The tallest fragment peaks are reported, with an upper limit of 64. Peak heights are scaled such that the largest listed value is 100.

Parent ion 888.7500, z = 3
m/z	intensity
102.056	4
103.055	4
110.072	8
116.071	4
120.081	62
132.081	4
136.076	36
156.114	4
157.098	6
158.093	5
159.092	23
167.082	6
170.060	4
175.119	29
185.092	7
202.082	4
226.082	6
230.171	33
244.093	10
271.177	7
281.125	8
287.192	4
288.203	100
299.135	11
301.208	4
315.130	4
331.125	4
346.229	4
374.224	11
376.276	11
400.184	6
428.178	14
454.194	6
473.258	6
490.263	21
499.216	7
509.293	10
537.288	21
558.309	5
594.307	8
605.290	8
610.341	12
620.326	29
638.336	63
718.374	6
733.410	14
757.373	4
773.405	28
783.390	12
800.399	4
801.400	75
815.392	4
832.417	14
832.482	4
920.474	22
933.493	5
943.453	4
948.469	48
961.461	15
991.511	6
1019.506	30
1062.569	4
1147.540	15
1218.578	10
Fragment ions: y2 at 288.203; b5 at 801.400; b4 at 638.336; Imm-F at 120.081; b6 at 948.469; Imm-Y at 136.076; cleaved tag at 230.171; b7 at 1019.506; b4-H2O at 620.326; y1 at 175.119; a5 at 773.405; Imm-W at 159.092; a6 at 920.474; b3 at 537.288; y4 at 490.263; y8 at 961.461; y9 at 1147.540; y7 at 832.417; int PSNE at 428.178; a4 at 610.341; b5-H2O at 783.390; int PSN at 299.135; b2 at 374.224; int NE at 244.093; a3 at 509.293; y10 at 1218.578; y5 at 605.290; int PSN-H2O at 281.125; int PSNEA at 499.216; y2-NH3 at 271.177; int PS at 185.092; int PS-CO at 157.098; int PS-H2O at 167.082; a7 at 991.511; y6 at 718.374; int NE-H2O at 226.082; y1-NH3 at 158.093; int NEA at 315.130; int SNE at 331.125; b1 at 287.192; int SN at 202.082; y8-H2O at 943.453; y7-NH3 at 815.392; a2 at 346.229; Imm-E at 102.056
Sequences that fit:
1) (tmt)-GSYTYFAPSNEAWENLDSDIR (confidence 90%)
Modifications: a TMT 6/10/11-plex tag on the N-terminus
Calculated mass: 2663.2343 Da
Protein: Periostin (Postn, Q62009)
Residues: 132-152
Protein's organism: Mus musculus
Precursor neutral mass: 2663.228 Da
Order taken from the database: P8-E11, S18-D19

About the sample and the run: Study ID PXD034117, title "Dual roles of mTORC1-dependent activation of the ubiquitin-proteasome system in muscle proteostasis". The specimen is from Mus musculus. Sample details: material: skeletal muscle. The peptides result from digestion with trypsin. What were the spectra measured on? Q Exactive HF.